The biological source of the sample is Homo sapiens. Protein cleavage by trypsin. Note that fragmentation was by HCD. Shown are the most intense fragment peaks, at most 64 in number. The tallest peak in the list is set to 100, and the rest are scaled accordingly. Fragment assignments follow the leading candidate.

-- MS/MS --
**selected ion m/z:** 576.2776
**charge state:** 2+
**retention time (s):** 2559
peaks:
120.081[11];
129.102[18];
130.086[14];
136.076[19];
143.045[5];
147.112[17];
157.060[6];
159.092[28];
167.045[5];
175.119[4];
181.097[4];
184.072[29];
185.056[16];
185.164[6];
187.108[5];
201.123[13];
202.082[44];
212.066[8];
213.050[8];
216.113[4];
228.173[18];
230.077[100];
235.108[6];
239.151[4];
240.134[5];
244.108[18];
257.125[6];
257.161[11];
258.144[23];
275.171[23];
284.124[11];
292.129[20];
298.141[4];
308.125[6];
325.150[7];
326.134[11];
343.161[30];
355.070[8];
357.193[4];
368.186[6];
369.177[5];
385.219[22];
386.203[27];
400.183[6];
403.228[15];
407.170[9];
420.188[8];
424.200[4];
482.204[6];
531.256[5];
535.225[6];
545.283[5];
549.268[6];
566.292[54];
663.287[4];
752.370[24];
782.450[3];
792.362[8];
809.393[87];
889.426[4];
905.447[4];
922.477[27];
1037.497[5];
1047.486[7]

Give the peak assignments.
[(147.112, "y1"), (275.171, "y2"), (403.228, "y3"), (566.292, "y4"), (752.370, "y5"), (809.393, "y6"), (922.477, "y7"), (1037.497, "y8"), (230.077, "b2"), (343.161, "b3"), (400.183, "b4"), (129.102, "y1-H2O"), (130.086, "y1-NH3"), (257.161, "y2-H2O"), (258.144, "y2-NH3"), (385.219, "y3-H2O"), (386.203, "y3-NH3"), (549.268, "y4-NH3"), (792.362, "y6-NH3"), (905.447, "y7-NH3"), (212.066, "b2-H2O"), (213.050, "b2-NH3"), (325.150, "b3-H2O"), (326.134, "b3-NH3"), (202.082, "a2"), (216.113, "GW-CO internal"), (244.108, "GW internal"), (257.125, "QQ internal"), (292.129, "YQ internal"), (357.193, "LGW internal"), (407.170, "GWY internal"), (420.188, "YQQ internal"), (535.225, "GWYQ internal"), (136.076, "imm(Y)"), (159.092, "imm(W)")]

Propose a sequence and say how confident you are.
NDLGWYQQK
Confidence in the match: 99%
Competing matches: none

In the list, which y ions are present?
y1, y2, y3, y4, y5, y6, y7 and y8.

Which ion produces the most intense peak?
It is b2 at m/z 230.077: the first 2 residues (ND), charge 1+.

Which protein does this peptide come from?
Immunoglobulin kappa variable 1-6 (IGKV1-6, A0A0C4DH72), residues 53 to 61; it is shared, with other genes numbering 1.